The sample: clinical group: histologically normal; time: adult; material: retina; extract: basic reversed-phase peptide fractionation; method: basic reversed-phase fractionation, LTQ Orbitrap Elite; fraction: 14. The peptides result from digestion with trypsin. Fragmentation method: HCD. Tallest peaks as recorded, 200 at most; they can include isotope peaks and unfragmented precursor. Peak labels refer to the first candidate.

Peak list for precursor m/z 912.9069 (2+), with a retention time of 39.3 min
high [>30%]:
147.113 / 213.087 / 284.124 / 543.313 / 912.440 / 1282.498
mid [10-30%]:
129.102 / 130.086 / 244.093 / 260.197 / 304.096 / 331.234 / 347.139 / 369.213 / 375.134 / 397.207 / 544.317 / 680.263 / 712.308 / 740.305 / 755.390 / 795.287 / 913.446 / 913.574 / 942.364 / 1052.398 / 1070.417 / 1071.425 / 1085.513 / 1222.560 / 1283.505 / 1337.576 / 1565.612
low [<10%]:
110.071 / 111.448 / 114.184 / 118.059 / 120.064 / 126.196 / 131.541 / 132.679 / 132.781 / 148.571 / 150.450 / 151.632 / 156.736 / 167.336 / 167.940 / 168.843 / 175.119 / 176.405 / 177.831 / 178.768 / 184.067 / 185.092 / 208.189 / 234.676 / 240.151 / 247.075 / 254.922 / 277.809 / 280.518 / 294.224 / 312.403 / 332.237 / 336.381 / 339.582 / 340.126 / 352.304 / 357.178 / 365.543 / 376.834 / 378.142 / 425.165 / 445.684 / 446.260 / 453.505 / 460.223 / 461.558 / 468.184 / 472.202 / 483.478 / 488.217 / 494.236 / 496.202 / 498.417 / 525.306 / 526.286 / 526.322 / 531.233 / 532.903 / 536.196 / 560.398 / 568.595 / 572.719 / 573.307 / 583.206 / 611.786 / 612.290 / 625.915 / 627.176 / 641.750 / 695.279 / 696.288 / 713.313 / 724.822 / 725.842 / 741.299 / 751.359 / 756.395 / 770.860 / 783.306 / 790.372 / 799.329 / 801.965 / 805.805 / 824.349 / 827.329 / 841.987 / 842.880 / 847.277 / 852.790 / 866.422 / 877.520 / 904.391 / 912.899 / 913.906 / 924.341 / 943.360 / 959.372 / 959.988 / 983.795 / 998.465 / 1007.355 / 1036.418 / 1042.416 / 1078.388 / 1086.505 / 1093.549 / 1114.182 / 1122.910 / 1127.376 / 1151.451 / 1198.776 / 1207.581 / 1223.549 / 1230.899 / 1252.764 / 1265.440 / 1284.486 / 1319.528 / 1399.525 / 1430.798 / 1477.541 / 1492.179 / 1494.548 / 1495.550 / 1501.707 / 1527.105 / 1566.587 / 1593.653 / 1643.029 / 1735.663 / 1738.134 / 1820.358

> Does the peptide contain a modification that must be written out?
Yes, the following: deamidation on N2.

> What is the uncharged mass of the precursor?
1823.799 Da [(m/z − 1.00728) × 2].

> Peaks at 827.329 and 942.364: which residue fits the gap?
A gap of 115.035 fits aspartate (D), residue mass 115.027.

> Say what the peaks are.
y5 at 543.313, internal PDA at 284.124, b12 at 1282.498, internal PD at 213.087, y1 at 147.113, b10 at 1070.417, b12 iso1 at 1283.505, y3 at 331.234, y7 at 755.390, b3 at 304.096, y5 iso1 at 544.317, b7 at 740.305, y2 at 260.197, internal PDAI at 397.207, y10 at 1085.513, b9 at 942.364, b10 iso1 at 1071.425, internal DQ at 244.093, a4 at 347.139, a7 at 712.308, y11 at 1222.560, b15 at 1565.612, y1-H2O at 129.102, b10-H2O at 1052.398, b4 at 375.134, y12 at 1337.576, y1-NH3 at 130.086, b2 at 247.075, internal PDPDA at 496.202, internal PDPD at 425.165, b8 at 827.329, y11++ iso1 at 612.290, internal DHS at 340.126, b9-H2O at 924.341, y11++ at 611.786, y9 at 998.465, b12++ at 641.750, b9 iso1 at 943.360, immonium H at 110.071, y7 iso1 at 756.395, precursor++ at 912.899, a7 iso1 at 713.313, internal HSDQ at 468.184, internal PD-CO at 185.092, b5 at 488.217, y8-NH3 at 866.422, b14-NH3 at 1477.541, b15++ at 783.306, y4 at 446.260, y13++ at 725.842, y5-H2O at 525.306, a5 at 460.223, internal N[+0.9840]GAL at 357.178, y5-NH3 at 526.286, precursor-NH3++ at 904.391, y3 iso1 at 332.237

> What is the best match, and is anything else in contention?
MN[+0.9840]GALDHSDQPDPDAIK
Certainty: 0.99

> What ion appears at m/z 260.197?
The signal at m/z 260.197 is annotated y2: the last 2 residues (IK), charge 1+.

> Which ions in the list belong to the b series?
b2, b3, b4, b5, b7, b8, b9, b10, b12 and b15.

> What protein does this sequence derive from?
CUGBP Elav-like family member 2 (CELF2, O95319), residues 25 to 41.

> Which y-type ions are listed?
y1, y2, y3, y4, y5, y7, y9, y10, y11, y12 and y13.